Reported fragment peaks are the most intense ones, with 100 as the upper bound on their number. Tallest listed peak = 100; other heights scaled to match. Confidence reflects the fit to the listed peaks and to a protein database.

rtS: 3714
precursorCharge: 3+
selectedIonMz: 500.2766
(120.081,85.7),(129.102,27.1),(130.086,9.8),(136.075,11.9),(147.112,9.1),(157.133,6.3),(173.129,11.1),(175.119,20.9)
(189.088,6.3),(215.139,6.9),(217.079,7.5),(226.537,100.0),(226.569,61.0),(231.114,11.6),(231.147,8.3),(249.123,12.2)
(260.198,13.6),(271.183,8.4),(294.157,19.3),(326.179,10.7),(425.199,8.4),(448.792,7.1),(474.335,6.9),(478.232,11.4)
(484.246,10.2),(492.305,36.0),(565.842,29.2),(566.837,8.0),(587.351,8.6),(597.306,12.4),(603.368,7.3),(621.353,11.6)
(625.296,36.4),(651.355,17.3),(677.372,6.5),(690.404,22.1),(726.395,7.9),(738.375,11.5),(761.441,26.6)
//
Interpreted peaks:
147.11	y1 +K
260.20	y2 +I
474.34	y4 +TL
603.37	y5 +E
690.40	y6 +S
761.44	y7 +A
478.23	b4
625.30	b5 +F
738.38	b6 +L
129.10	y1-H2O
130.09	y1-NH3
597.31	a5
120.08	imm F
136.08	imm Y
Peptide call: KYDAFLASETLIK
Certainty: 99%
Mods: none; Elemental formula: C70H111N15O21; Calculated mass: 1497.8079 Da; Precursor mass error: +0.0 ppm; Explained intensity: 40%; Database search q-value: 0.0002; From protein: Ribosomal protein (FOMPIDRAFT_1023591, S8EC97); Residues: 107-119; Observed mass: 1497.808 Da; Residues the ladder does not order: K1-A4, T10-L11

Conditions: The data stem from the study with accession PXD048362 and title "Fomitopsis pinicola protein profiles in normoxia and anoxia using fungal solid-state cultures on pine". Sample: Fomitopsis pinicola. Protein cleavage by trypsin. Spectrometer: Orbitrap Exploris 480.